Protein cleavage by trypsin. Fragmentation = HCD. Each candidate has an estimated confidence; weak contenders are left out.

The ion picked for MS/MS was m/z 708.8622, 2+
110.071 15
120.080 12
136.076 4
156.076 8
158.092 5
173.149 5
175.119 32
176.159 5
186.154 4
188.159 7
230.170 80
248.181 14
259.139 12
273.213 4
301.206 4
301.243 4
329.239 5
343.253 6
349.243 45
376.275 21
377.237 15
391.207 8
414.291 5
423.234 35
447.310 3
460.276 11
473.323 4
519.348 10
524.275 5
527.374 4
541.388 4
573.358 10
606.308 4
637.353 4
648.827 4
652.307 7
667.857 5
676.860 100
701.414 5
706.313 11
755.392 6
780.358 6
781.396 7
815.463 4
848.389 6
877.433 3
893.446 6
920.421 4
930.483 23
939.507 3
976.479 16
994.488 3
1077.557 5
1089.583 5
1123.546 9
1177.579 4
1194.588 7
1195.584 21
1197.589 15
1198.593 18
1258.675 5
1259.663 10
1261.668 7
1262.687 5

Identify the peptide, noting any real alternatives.
- [TMT6plex]-FM[Oxidation]IQGGDFTR, 0.99

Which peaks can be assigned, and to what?
y1 +R 175.12
y3 +FT 423.23
y6 +GGD 652.31
y7 +Q 780.36
y8 +I 893.45
b1 +[TMT6plex]-F 377.24
b2 +M[Oxidation] 524.28
b3 +I 637.35
b7 994.49
y1-17 158.09
y2-17 259.14
b2-64 460.28
b3-64 573.36
b4-64 701.41
b6-64 815.46
b7-64 930.48
b7-18 976.48
b8-64 1077.56
b8-18 1123.55
a1 349.24
prec-64(2+) 676.86
F immonium 120.08
cleaved tag 230.17

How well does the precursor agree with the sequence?
theoretical_mz=708.8608; error=+2.0 ppm.

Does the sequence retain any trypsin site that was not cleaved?
The peptide contains none.

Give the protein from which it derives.
Peptidyl-prolyl cis-trans isomerase B (PPIB, P23284, Homo sapiens), residues 100 to 109; the same sequence is also encoded elsewhere (other genes: 1).

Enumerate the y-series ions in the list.
y1, y3, y6, y7 and y8.